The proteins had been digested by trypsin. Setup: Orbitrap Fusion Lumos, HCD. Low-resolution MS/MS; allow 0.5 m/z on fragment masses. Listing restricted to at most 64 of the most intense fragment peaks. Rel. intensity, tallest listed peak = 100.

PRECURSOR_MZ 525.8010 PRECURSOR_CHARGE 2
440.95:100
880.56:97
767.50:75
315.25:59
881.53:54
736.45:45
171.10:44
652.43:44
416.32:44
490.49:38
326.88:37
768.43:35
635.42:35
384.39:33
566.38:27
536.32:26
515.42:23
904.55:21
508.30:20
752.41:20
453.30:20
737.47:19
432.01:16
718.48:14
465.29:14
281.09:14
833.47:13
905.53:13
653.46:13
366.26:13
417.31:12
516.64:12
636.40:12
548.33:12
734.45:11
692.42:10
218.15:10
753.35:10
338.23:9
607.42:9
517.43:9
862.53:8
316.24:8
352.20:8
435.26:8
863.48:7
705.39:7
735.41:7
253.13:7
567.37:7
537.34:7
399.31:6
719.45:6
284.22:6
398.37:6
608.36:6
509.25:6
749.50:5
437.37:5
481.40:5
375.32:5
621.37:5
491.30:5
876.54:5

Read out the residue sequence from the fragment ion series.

Precursor m/z = 525.8010, charge = 2+, neutral mass = 1049.587 Da.

Series: y; read from: C-terminus; start: water plus a proton (19.018):
y2 218.15: +199.13 = a mass that would fit A + K/Q
y3 315.25: +97.10 = P
y4 416.32: +101.07 = T
y5 515.42: +99.10 = V
y6 652.43: +137.01 = H
y7 767.50: +115.07 = D
y8 880.56: +113.06 = L/I
MH+ exceeds the last y ion by 170.03, corresponding to a mass that would fit A + V, or G + L/I

b series, read from the N-terminus, starting from a proton (1.007):
b2 171.10: +170.09 = a mass that would fit A + V, or G + L/I
b3 284.22: +113.12 = L/I
b5 536.32: +252.10 = a mass that would fit D + H
b6 635.42: +99.10 = V
b7 736.45: +101.03 = T
b8 833.47: +97.02 = P
b9 904.55: +71.08 = A
Whole peptide (MH+, less water) minus the last b ion: 128.03 = K/Q

Result: (170.09 Da)LDHVTPA(K/Q), incomplete where a mass is shown. L is written for L/I.

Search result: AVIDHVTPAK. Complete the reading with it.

- AV: calculated 170.106, observed 170.09
The whole peptide comes to 1049.587 Da, against 1049.587 measured.

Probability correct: 0.99
Fragment assignments:
* 171.10 = b2+
* 218.15 = y2+
* 284.22 = b3+
* 315.25 = y3+
* 326.88 = y6++
* 375.32 = y7-H2O++
* 384.39 = y7++
* 398.37 = y4-H2O+
* 416.32 = y4+
* 417.31 = y4+ iso1
* 440.95 = y8++
* 481.40 = y9-H2O++
* 490.49 = y9++
* 508.30 = a5+
* 515.42 = y5+
* 536.32 = b5+
* 537.34 = b5+ iso1
* 607.42 = a6+
* 635.42 = b6+
* 636.40 = b6+ iso1
* 652.43 = y6+
* 653.46 = y6+ iso1
* 718.48 = b7-H2O+
* 736.45 = b7+
* 737.47 = b7+ iso1
* 749.50 = y7-H2O+
* 767.50 = y7+
* 768.43 = y7+ iso1
* 833.47 = b8+
* 862.53 = y8-H2O+
* 876.54 = a9+
* 880.56 = y8+
* 881.53 = y8+ iso1
* 904.55 = b9+
* 905.53 = b9+ iso1